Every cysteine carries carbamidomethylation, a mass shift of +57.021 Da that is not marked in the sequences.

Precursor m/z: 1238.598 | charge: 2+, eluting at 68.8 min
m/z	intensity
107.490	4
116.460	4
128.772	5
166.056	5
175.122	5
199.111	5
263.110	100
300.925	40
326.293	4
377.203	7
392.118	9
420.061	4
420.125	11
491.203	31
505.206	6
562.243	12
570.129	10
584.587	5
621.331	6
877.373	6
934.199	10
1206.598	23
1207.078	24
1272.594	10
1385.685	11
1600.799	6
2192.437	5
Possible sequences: {"DM(+15.99)ELDKETLLEMYEVMLMAR": "90%"}
Modifications: oxidation on M2
Molecular formula: C105H174N24O36S4
Precursor neutral mass: 2475.181 Da
Ions assigned:
1206.598,precursor-CH4SO 2+
1385.685,y11
1272.594,y10
392.118,b3
377.203,y3
505.206,b4
621.331,y5
877.373,b7
175.122,y1

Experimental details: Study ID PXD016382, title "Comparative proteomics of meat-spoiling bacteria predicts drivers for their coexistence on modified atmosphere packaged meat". Sample conditions: material: bacterial cells; medium: meat simulation medium; time: exponential growth phase. The protein sample was treated with trypsin for digestion. Fragmentation was carried out by HCD, with Q Exactive HF-X as the instrument.